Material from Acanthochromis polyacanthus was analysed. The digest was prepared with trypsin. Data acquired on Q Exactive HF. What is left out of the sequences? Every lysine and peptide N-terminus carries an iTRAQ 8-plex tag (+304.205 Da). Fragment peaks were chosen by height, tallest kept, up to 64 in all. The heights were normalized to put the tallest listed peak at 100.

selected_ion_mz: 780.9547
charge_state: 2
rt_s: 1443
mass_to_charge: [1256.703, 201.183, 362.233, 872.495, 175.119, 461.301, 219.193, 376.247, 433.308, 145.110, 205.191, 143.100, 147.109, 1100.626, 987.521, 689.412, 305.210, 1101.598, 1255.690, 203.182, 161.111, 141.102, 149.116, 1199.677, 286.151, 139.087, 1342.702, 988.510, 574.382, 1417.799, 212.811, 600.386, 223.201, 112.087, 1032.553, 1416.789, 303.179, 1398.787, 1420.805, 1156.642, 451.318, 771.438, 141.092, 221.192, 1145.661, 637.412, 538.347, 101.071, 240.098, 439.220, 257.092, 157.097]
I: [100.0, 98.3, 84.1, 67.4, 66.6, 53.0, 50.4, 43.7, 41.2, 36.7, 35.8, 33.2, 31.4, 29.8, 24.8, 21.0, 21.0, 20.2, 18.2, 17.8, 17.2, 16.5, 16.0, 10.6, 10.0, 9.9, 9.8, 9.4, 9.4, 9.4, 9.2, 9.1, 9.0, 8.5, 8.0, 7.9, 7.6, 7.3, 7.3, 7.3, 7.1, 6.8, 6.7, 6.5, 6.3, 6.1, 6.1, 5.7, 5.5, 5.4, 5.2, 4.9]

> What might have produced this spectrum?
{"GVIDTGNALIQR": "confident, 99%"}

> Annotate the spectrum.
{"362.233": "b1", "872.495": "y8", "175.119": "y1", "461.301": "b2", "433.308": "a2", "1100.626": "y10", "987.521": "y9", "689.412": "b4", "1199.677": "y11", "286.151": "y2-NH3", "574.382": "b3", "600.386": "y5", "112.087": "imm. R-NH3", "1032.553": "b8", "303.179": "y2", "771.438": "y7", "1145.661": "b9", "101.071": "imm. Q"}

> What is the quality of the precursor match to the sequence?
From the calculated m/z, 780.9542, an error of +0.7 ppm follows.

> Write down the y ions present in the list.
y1, y2, y5, y7, y8, y9, y10 and y11.